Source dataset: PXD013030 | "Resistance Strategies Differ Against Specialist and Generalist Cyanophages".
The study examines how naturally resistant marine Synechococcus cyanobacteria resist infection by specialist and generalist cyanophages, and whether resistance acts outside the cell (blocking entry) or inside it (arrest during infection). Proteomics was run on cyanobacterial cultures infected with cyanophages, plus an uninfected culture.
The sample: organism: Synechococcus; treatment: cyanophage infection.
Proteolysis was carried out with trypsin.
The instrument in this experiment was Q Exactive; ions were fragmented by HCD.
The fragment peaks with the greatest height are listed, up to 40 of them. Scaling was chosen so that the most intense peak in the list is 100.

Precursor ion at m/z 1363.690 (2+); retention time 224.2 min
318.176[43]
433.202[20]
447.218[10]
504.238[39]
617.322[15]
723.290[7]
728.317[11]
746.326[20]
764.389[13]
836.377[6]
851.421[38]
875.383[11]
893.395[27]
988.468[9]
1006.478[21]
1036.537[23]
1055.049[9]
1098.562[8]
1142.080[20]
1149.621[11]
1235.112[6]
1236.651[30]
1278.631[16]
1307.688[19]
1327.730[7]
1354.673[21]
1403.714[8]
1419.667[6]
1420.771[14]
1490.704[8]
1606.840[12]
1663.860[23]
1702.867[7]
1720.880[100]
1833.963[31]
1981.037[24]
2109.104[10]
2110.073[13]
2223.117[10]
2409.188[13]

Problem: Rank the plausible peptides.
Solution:
1. AVSADSSGAFIGGGELASLK(+57.02)SFIADGNK, probability 90%

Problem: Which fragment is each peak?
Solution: 1720.880 -> y17; 318.176 -> y3; 504.238 -> y5; 851.421 -> y8; 1833.963 -> y18; 1236.651 -> y11; 893.395 -> b10; 1981.037 -> y19; 1663.860 -> y16; 1036.537 -> y9; 1354.673 -> precursor-H2O++; 1006.478 -> b11; 746.326 -> b9; 1142.080 -> y23++; 433.202 -> y4; 1307.688 -> y12; 1278.631 -> y26++; 617.322 -> y6; 1420.771 -> y13; 764.389 -> y7; 2409.188 -> b25; 1606.840 -> y15; 875.383 -> b10-H2O; 728.317 -> b9-H2O; 1149.621 -> y10; 2223.117 -> b23; 2109.104 -> y21; 988.468 -> b11-H2O; 1055.049 -> y21++; 1098.562 -> y22++; 1490.704 -> b17; 1702.867 -> y17-H2O; 1419.667 -> b16; 1235.112 -> y25++

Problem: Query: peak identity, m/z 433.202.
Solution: The ion y4 gives the peak at m/z 433.202; it corresponds to the last 4 residues (DGNK), charge 1+.

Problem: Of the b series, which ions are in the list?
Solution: b9, b10, b11, b16, b17, b23 and b25.

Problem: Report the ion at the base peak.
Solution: That's y17 at m/z 1720.880, in other words the last 17 residues (GGGELASLKSFIADGNK), charge 1+.

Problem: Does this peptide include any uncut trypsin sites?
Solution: There are none.